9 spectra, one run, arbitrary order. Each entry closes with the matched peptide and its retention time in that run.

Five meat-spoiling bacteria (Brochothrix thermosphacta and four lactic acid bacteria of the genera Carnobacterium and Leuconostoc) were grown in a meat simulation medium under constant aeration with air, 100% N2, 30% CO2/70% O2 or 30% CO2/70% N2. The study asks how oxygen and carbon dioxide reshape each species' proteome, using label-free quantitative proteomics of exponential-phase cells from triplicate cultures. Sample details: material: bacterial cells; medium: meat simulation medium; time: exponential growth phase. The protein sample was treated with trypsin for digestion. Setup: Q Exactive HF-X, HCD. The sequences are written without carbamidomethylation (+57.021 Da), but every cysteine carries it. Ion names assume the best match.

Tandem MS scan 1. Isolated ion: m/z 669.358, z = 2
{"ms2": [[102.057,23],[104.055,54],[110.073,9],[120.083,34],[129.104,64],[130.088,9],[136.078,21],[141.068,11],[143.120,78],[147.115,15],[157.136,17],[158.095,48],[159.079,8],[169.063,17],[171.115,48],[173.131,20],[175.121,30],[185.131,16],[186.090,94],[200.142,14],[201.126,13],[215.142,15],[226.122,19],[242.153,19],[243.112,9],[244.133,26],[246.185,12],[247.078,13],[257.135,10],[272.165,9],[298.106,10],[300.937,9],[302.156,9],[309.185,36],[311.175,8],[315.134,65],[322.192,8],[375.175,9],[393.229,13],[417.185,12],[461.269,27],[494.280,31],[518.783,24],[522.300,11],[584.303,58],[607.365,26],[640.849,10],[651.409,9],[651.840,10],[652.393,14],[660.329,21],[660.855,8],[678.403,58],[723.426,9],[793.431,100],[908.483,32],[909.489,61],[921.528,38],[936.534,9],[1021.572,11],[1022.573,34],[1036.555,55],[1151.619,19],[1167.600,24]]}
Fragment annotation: {"y(1)": 175.12, "y(2)": 322.19, "y(3)": 393.23, "y(4)": 494.28, "y(5)": 607.37, "y(6)": 678.40, "y(7)": 793.43, "y(8)": 921.53, "y(8)++": 461.27, "y(9)": 1036.56, "y(9)++": 518.78, "y(10)": 1167.60, "y(10)++": 584.30, "y(11)++": 640.85, "b(2)": 171.12, "b(3)": 302.16, "b(4)": 417.19, "y(1)-NH3": 158.10, "a(2)": 143.12, "int(AL-CO)": 157.14, "int(AL)": 185.13, "int(LT)": 215.14, "int(DK)": 244.13, "int(MD)": 247.08, "int(MDK)": 375.18, "imm. M": 104.06, "imm. F": 120.08}
Sequence: GLMDKDALTAFR
Chance of being right: 0.99
Likely co-fragmented peptide: NAEIGETVFEVK [z=2] - y(1) 147.12, b(2) 186.09, y(2) 246.19, b(3) 315.13, y(4) 522.30, y(8) 908.48, y(9) 1021.57
tR = 48.8 min

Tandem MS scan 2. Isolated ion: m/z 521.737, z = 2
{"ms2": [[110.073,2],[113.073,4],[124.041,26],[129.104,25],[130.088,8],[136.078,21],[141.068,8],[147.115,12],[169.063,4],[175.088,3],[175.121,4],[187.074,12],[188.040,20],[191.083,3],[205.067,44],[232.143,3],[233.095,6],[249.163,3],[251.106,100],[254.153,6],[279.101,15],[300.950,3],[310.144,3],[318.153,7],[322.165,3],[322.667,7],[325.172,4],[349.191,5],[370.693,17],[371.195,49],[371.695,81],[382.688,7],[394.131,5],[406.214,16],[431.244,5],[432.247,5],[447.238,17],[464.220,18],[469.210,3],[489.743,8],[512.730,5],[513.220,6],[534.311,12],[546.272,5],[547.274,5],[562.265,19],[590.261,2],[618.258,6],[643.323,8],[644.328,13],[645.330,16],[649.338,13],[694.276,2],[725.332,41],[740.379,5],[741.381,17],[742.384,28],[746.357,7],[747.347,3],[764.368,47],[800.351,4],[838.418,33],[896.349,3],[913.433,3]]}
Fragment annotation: {"y(1)": 175.12, "y(2)": 232.14, "y(4)": 447.24, "y(5)": 562.27, "y(6)": 725.33, "y(7)": 838.42, "b(2)": 205.07, "b(3)": 318.15, "b(2)-CH4SO": 141.07, "b(3)-CH4SO": 254.15, "b(7)-CH4SO": 747.35, "precursor-CH4SO++": 489.74, "imm. Y": 136.08}
Sequence: GM[Oxidation]IYDSQGR
Chance of being right: 0.90
tR = 26.7 min

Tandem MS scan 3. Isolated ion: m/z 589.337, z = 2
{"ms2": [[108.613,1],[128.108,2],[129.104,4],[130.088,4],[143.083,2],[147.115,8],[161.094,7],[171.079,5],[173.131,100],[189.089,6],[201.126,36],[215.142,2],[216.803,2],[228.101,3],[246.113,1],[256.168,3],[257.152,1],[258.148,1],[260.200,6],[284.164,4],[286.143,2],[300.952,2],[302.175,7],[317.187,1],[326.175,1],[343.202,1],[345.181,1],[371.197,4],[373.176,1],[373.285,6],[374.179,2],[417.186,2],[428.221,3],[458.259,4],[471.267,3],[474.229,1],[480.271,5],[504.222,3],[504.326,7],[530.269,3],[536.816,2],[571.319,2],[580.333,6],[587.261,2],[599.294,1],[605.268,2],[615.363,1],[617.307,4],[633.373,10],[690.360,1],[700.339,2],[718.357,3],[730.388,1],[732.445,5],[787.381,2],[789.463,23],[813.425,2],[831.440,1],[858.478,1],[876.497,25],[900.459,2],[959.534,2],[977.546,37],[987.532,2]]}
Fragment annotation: {"y(1)": 147.12, "y(2)": 260.20, "y(3)": 373.29, "y(4)": 504.33, "y(5)": 633.37, "y(5)++": 317.19, "y(6)": 732.45, "y(7)": 789.46, "y(8)": 876.50, "y(9)": 977.55, "b(2)": 201.13, "b(3)": 302.18, "y(1)-H2O": 129.10, "y(1)-NH3": 130.09, "y(5)-H2O": 615.36, "y(8)-H2O": 858.48, "y(9)-H2O": 959.53, "y(9)-H2O++": 480.27, "y(10)-H2O++": 536.82, "b(3)-H2O": 284.16, "b(4)-H2O": 371.20, "b(5)-H2O": 428.22, "b(8)-H2O": 787.38, "b(9)-H2O": 900.46, "a(2)": 173.13, "precursor-H2O++": 580.33, "int(TS-CO)": 161.09, "int(TS-H2O)": 171.08, "int(TS)": 189.09, "int(LT)": 215.14, "int(TSG-H2O)": 228.10, "int(TSG)": 246.11, "int(GVE)": 286.14, "int(TSGV)": 345.18, "int(SGVE)": 373.18, "int(EML)": 374.18, "int(GVEM)": 417.19}
Sequence: SLTSGVEMLLK
Chance of being right: 0.99
tR = 56.5 min

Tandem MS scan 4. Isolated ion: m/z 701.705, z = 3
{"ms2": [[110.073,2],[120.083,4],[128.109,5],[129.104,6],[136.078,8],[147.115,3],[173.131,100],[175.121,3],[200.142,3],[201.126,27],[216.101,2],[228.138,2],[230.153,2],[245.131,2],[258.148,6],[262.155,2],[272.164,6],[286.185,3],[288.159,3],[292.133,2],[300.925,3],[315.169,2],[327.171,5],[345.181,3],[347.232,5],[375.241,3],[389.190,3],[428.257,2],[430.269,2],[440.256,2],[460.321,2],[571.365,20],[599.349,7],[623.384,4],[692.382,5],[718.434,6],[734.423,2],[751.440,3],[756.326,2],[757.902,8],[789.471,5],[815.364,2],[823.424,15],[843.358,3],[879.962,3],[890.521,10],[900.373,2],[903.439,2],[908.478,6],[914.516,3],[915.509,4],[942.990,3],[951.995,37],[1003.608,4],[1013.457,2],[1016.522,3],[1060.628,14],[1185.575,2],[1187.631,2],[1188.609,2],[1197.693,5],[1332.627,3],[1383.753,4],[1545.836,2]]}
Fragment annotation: {"y(1)": 175.12, "y(2)": 262.16, "y(3)": 375.24, "y(5)": 571.37, "y(5)++": 286.19, "y(6)": 718.43, "y(7)": 789.47, "y(8)": 890.52, "y(9)": 1003.61, "y(10)": 1060.63, "y(11)": 1197.69, "y(11)++": 599.35, "y(13)": 1383.75, "y(13)++": 692.38, "y(14)++": 757.90, "y(15)++": 823.42, "y(16)++": 879.96, "y(17)++": 908.48, "y(18)++": 952.00, "b(2)": 201.13, "b(3)": 288.16, "b(4)": 345.18, "y(2)-NH3": 245.13, "y(18)-H2O++": 942.99, "b(4)-H2O": 327.17, "b(5)-H2O": 440.26, "a(2)": 173.13, "int(ISG)": 258.15, "int(GLT)": 272.16, "int(SGIM)": 389.19, "imm. H": 110.07, "imm. F": 120.08}
Sequence: SISGIMMGEHGLTAFPVLSR
Chance of being right: 0.99
tR = 57.9 min

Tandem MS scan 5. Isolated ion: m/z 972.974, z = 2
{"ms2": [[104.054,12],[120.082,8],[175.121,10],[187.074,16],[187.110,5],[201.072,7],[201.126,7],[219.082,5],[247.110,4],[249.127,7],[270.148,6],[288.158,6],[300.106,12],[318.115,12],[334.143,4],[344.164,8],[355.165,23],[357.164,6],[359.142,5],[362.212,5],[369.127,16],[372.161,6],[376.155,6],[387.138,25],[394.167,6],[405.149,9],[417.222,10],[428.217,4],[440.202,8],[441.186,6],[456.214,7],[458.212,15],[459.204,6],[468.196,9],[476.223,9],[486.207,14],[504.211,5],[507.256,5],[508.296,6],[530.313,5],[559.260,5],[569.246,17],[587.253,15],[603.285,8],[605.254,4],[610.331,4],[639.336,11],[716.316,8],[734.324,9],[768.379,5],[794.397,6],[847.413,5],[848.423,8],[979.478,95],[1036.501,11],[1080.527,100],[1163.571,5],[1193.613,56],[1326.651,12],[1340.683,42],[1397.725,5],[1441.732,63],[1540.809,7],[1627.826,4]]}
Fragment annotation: {"y(1)": 175.12, "y(4)": 508.30, "y(5)": 639.34, "y(6)": 768.38, "y(8)": 979.48, "y(9)": 1080.53, "y(10)": 1193.61, "y(11)": 1340.68, "y(12)": 1441.73, "y(13)": 1540.81, "y(14)": 1627.83, "b(2)": 187.07, "b(3)": 318.12, "b(4)": 405.15, "b(3)-H2O": 300.11, "b(4)-H2O": 387.14, "b(5)-H2O": 486.21, "b(6)-H2O": 587.25, "b(7)-H2O": 734.32, "b(8)-H2O": 847.41, "int(SV)": 187.11, "int(MS-H2O)": 201.07, "int(VT)": 201.13, "int(MS)": 219.08, "int(TF)": 249.13, "int(SVT-H2O)": 270.15, "int(SVT)": 288.16, "int(TFI)": 362.21, "imm. M": 104.05, "imm. F": 120.08}
Sequence: EGMSVTFITPNEMGYLR
Chance of being right: 0.99
tR = 58.7 min

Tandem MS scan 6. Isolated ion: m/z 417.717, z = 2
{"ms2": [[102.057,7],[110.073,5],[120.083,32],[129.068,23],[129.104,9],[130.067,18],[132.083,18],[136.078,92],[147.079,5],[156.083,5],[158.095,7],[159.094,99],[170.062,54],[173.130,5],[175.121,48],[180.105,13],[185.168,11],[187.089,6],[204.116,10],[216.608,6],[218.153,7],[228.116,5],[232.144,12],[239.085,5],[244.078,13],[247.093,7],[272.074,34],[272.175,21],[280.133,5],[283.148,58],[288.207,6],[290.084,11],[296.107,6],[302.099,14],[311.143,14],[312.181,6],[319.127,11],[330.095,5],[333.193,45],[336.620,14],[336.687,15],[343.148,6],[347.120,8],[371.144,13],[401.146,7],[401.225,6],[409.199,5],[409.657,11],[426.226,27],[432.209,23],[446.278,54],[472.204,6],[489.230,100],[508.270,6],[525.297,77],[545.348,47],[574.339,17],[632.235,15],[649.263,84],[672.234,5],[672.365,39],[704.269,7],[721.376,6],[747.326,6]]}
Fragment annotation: {"y(1)": 175.12, "y(2)": 232.14, "y(3)": 333.19, "y(4)": 446.28, "y(5)": 545.35, "b(2)": 290.08, "y(1)-NH3": 158.10, "b(2)-H2O": 272.07, "b(3)-H2O": 371.14, "a(1)": 102.06, "precursor-NH3++": 409.20}
Sequence: ECVITGR
Chance of being right: 0.99
tR = 28.5 min

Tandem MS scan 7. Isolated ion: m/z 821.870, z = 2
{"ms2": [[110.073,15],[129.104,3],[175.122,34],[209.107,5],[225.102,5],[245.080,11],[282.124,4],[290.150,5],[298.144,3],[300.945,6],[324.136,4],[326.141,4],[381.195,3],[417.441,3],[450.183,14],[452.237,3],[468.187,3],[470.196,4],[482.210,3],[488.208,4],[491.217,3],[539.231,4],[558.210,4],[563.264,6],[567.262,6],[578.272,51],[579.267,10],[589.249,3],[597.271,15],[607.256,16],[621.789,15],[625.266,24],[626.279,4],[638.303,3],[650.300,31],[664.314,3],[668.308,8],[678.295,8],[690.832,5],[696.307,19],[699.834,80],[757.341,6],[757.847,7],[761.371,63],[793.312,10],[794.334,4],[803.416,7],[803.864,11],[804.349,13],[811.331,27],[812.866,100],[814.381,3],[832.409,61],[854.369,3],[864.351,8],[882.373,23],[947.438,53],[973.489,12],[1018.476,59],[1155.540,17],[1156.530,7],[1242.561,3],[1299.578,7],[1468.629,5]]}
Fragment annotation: {"y(1)": 175.12, "y(2)": 290.15, "y(3)": 450.18, "y(4)": 563.26, "y(5)": 664.31, "y(6)": 761.37, "y(7)": 832.41, "y(8)": 947.44, "y(9)": 1018.48, "y(10)": 1155.54, "y(10)++": 578.27, "y(11)": 1242.56, "y(11)++": 621.79, "y(12)": 1299.58, "y(12)++": 650.30, "y(13)++": 699.83, "y(14)++": 757.34, "b(2)": 245.08, "b(5)": 488.21, "b(6)": 625.27, "b(7)": 696.31, "b(8)": 811.33, "b(9)": 882.37, "b(14)": 1468.63, "y(13)-H2O++": 690.83, "b(3)-H2O": 326.14, "b(5)-H2O": 470.20, "b(6)-H2O": 607.26, "b(7)-H2O": 678.30, "b(8)-H2O": 793.31, "b(9)-H2O": 864.35, "a(6)": 597.27, "a(7)": 668.31, "precursor-H2O++": 812.87, "int(HA)": 209.11, "int(SH)": 225.10, "int(GSH)": 282.12, "int(HAD)": 324.14, "int(VGSH)": 381.20, "imm. H": 110.07, "y(14)++ isotope": 757.85}
Sequence: EDVGSHADAPTLCDR
Chance of being right: 0.99
tR = 31.8 min

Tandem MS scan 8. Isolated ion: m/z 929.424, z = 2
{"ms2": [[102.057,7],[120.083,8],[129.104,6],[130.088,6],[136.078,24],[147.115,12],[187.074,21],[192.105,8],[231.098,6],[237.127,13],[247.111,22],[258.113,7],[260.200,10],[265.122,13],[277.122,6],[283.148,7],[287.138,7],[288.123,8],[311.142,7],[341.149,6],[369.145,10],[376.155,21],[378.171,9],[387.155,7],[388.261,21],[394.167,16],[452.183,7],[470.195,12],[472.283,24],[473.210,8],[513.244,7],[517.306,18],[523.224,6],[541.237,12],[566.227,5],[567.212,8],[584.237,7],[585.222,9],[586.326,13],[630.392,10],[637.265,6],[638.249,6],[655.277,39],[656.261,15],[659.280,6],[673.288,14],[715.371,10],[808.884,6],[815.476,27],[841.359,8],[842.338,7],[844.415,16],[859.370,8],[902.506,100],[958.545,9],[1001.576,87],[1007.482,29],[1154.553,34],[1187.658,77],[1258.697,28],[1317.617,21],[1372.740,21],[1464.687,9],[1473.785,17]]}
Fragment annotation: {"y(1)": 147.12, "y(4)": 472.28, "y(5)": 586.33, "y(6)": 715.37, "y(7)": 844.42, "y(8)": 1007.48, "y(9)": 1154.55, "y(10)": 1317.62, "y(11)": 1464.69, "b(2)": 265.12, "b(3)": 394.17, "b(4)": 541.24, "y(1)-H2O": 129.10, "y(1)-NH3": 130.09, "b(2)-H2O": 247.11, "b(3)-H2O": 376.16, "b(4)-H2O": 523.22, "a(2)": 237.13, "a(4)": 513.24, "int(ENP)": 341.15, "int(TEF)": 378.17, "int(EENP)": 470.20, "imm. E": 102.06, "imm. F": 120.08, "imm. Y": 136.08}
Sequence: YTEFYFYEENPVEK
Chance of being right: 0.99
tR = 52.5 min

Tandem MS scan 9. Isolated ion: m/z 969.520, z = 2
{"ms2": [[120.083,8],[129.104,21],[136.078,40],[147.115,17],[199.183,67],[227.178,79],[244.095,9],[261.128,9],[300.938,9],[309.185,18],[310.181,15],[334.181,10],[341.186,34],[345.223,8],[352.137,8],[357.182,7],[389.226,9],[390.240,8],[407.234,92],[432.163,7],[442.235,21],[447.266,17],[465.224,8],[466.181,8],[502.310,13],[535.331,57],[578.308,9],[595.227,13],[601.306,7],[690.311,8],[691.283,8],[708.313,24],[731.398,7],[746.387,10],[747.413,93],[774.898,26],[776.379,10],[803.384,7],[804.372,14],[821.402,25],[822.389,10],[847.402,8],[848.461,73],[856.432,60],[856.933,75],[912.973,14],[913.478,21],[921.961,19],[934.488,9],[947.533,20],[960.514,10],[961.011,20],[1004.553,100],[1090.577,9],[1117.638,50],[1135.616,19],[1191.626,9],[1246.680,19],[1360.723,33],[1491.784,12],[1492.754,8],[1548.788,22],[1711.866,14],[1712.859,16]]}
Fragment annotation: {"y(1)": 147.12, "y(2)": 310.18, "y(3)": 407.23, "y(4)": 535.33, "y(6)": 747.41, "y(7)": 848.46, "y(8)": 947.53, "y(9)": 1004.55, "y(10)": 1117.64, "y(11)": 1246.68, "y(12)": 1360.72, "y(13)": 1491.78, "y(13)++": 746.39, "y(14)": 1548.79, "y(14)++": 774.90, "y(15)": 1711.87, "y(15)++": 856.43, "y(16)++": 912.97, "b(2)": 227.18, "b(3)": 390.24, "b(4)": 447.27, "b(5)": 578.31, "b(7)": 821.40, "b(8)": 934.49, "b(10)": 1090.58, "b(11)": 1191.63, "y(1)-H2O": 129.10, "y(3)-H2O": 389.23, "b(7)-H2O": 803.38, "b(7)-NH3": 804.37, "a(2)": 199.18, "precursor-H2O++": 960.51, "precursor-NH3++": 961.01, "int(NE)": 244.10, "int(PY)": 261.13, "int(LYG)": 334.18, "int(PDK)": 341.19, "int(YGM)": 352.14, "int(NEL)": 357.18, "int(GMNE)": 432.16, "int(TPDK)": 442.24, "int(LYGM)": 465.22, "int(YGMN)": 466.18, "int(PDKPY)": 601.31, "imm. Y": 136.08, "y(15)++ isotope": 856.93, "y(16)++ isotope": 913.48, "y(15) isotope": 1712.86}
Sequence: ILYGMNELGVTPDKPYK
Chance of being right: 0.99
tR = 48.5 min